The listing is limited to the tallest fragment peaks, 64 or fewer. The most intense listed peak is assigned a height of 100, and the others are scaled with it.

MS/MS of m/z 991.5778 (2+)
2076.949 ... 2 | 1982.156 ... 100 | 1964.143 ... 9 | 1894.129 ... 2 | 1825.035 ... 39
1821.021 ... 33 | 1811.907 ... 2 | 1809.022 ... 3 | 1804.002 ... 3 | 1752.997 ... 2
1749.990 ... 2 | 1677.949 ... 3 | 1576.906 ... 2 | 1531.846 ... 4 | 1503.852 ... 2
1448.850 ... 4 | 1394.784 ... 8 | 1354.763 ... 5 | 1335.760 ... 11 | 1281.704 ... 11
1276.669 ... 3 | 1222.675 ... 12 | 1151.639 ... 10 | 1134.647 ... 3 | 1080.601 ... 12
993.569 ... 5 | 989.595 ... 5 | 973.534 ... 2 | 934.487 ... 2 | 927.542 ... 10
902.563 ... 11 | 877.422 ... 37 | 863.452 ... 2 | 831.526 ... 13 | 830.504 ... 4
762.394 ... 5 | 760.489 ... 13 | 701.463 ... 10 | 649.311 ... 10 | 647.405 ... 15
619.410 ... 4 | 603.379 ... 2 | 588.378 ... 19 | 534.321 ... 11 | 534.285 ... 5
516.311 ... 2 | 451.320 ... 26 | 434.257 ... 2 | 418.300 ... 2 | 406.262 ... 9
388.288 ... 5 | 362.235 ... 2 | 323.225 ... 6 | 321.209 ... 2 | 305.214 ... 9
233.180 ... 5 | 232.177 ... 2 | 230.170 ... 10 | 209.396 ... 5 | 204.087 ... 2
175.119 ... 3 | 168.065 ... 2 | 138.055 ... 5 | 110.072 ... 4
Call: [TMTpro]-TQILAASYELHK[TMTpro]
Probability: 0.99
PTMs: a TMTpro tag on the N-terminus and a TMTpro tag on K12
Formula: C78[13C]14H150N18[15N]4O25
Calculated mass: 1981.1494 Da
Precursor error: -4.2 ppm
Intensity explained: 59%
Bond coverage: 11 of 11
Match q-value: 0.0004
Protein: Spectrin beta chain (LOC103066834, A0A9F2N7W4)
Taxon: Python bivittatus
Fragment assignments:
- parent, 1982.16
- y(1), 451.32
- y(2), 588.38
- b(3), 647.41
- b(4), 760.49
- b(5), 831.53
- y(6), 1080.60
- y(8), 1222.68
- b(6), 902.56
- b(9), 1281.70
- y(9), 1335.76
- b(2), 534.32
- y(7), 1151.64
- y(3), 701.46
- b(1), 406.26
- whole tag, 305.21
- b(10), 1394.78
- b(7), 989.60
- y(5), 993.57
- b(11), 1531.85
- y(10), 1448.85
- y(4), 830.50
- immonium H, 110.07
- a(3), 619.41
- b(8)-H2O, 1134.65
- y(11), 1576.91
- b(2)-H2O, 516.31
- a(11), 1503.85

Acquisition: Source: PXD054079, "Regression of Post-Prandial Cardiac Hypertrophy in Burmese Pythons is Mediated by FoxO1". Source species: Python bivittatus. Conditions of this sample: material: heart ventricle tissue; mixed: pooled feeding timepoints (TMT multiplex). The peptides result from digestion with trypsin. Note that the instrument was Q Exactive HF-X. Processing: isotope clusters collapsed and converted to charge 1; other peaks left as measured.